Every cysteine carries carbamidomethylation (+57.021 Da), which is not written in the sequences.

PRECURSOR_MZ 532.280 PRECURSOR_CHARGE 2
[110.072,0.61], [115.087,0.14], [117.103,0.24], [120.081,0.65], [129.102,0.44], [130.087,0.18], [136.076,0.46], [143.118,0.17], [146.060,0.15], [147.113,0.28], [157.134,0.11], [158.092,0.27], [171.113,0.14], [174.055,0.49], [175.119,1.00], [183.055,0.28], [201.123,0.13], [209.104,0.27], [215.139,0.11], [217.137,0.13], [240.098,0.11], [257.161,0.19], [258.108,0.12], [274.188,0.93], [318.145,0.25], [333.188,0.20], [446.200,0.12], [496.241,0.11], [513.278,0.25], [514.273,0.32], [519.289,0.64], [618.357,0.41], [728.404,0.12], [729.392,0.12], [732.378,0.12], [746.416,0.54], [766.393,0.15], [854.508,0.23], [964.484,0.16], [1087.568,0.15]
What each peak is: 175.119 -> y1; 333.188 -> y3; 519.289 -> y5; 618.357 -> y6; 746.416 -> y7; 964.484 -> y8; 318.145 -> b2; 446.200 -> b3; 158.092 -> y1-NH3; 728.404 -> y7-H2O; 729.392 -> y7-NH3
Best match: VW[+31.9898]QVSVSAR, 0.90
Modified residues: dioxidation on W2 | Molecular formula: C46H74N14O15 | Monoisotopic mass: 1062.5458 Da | Share of listed intensity explained: 33% | Cleavages seen: 6 of 8 | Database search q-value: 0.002 | Observed mass: 1062.545 Da | Order not shown by the fragments: S5-V6, S7-A8

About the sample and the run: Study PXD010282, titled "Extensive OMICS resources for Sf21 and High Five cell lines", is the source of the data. Species listed for the study: Spodoptera frugiperda and Trichoplusia ni. Sample conditions: strain: Sf21; material: cells; extract: tryptic peptides, high pH reversed-phase prefractionated; method: MaxQuant Andromeda peak list, HCD FTMS. The protease used was trypsin. These are deconvoluted peaks, so an ion of higher charge, the precursor included, can appear at its 1+ m/z.